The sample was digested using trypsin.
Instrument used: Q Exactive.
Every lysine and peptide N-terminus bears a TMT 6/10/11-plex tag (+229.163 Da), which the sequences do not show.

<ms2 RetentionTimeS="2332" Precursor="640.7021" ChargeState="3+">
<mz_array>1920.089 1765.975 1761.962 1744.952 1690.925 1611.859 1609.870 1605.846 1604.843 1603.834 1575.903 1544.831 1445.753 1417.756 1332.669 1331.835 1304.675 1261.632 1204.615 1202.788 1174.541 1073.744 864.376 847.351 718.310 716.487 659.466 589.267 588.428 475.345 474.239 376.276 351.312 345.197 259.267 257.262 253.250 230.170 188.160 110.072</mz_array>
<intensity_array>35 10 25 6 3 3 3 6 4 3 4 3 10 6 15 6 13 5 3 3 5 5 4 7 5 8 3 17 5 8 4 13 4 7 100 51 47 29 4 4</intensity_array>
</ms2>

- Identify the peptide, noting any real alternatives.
  #1 N(+0.98)EDEEKGAIVK (prob. 99%)

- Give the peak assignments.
  376.276 y1 +K
475.345 y2 +V
588.428 y3 +I
659.466 y4 +A
716.487 y5 +G
1073.744 y6 +K
1202.788 y7 +E
1331.835 y8 +E
1575.903 y10 +ED
345.197 b1 +N(+0.98)
474.239 b2 +E
589.267 b3 +D
718.310 b4 +E
847.351 b5 +E
1204.615 b6 +K
1261.632 b7 +G
1332.669 b8 +A
1445.753 b9 +I
1544.831 b10 +V
1304.675 a8
1417.756 a9
1920.089 parent
230.170 whole tag

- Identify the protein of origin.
  Legumin A2 (LEGA2, P15838, Pisum sativum), residues 239 to 249; it is shared, with other genes numbering 4.